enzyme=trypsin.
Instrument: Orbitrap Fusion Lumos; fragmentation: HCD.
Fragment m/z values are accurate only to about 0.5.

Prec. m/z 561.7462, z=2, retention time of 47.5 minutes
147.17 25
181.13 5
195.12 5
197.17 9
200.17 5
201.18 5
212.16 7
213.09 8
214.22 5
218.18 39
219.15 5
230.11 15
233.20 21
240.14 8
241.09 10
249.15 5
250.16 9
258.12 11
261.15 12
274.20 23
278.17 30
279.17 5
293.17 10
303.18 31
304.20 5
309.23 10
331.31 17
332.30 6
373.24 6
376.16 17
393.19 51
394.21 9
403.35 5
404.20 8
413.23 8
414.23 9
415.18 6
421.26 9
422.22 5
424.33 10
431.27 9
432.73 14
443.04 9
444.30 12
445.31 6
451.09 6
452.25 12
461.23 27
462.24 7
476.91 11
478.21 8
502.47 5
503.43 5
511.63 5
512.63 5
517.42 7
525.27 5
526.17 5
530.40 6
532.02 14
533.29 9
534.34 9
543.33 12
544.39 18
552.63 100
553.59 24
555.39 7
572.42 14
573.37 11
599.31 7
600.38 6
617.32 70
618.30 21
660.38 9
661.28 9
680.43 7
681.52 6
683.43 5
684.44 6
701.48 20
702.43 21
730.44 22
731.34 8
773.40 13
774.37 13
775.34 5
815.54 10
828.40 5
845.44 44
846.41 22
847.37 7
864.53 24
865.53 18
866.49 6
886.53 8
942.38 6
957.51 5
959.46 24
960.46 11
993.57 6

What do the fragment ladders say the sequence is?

The precursor sits at m/z 561.7462 with charge 2+, so the neutral mass is 1121.478 Da.

The y series is read from the C-terminus and starts from water plus a proton (19.018):
y2 303.18: +284.16 = a gap, perhaps F + H, or H + M(+15.99), or K/Q + R
y3 431.27: +128.09 = K/Q
y? 617.32: +186.05 = a gap, perhaps W, or A + D, or E + G, or S + V
y? 730.44: +113.12 = L/I
y? 845.44: +115.00 = D
y? 959.46: +114.02 = N
From the last y ion up to MH+: 163.03 = Y

Beginning at a proton (1.007), read the b ions from the N-terminus:
b2 278.17: +277.16 = a gap, perhaps N + Y
b3 393.19: +115.02 = D
b? 957.51: +564.32 = an open gap
Final b -> MH+ less water: 146.96 = F

The complement of y 303.18 lies 137.20 from b 957.51: H

That gives YNDL(186.05 Da)(K/Q)HF; these steps do not settle the rest. L is written for L/I.

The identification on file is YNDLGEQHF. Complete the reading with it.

Gap 186.05 -> GE (186.064)
The peptide's calculated mass is 1121.478 Da.

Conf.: 99%
Annotated peaks: 552.63 [prec-H2O++]; 617.32 [y_5+]; 393.19 [b_3+]; 845.44 [y_7+]; 303.18 [y_2+]; 278.17 [b_2+]; 959.46 [y_8+]; 846.41 [y_7+ M+1]; 730.44 [y_6+]; 618.30 [y_5+ M+1]; 376.16 [b_3-NH3+]; 261.15 [b_2-NH3+]; 960.46 [y_8+ M+1]; 309.23 [y_5++]; 431.27 [y_3+]; 414.23 [y_3-NH3+ or y_7-H2O++]; 250.16 [a_2+]; 394.21 [b_3+ M+1]; 731.34 [y_6+ M+1]; 413.23 [y_3-H2O+]; 599.31 [y_5-H2O+]; 942.38 [y_8-NH3+]; 828.40 [y_7-NH3+]; 957.51 [b_8+]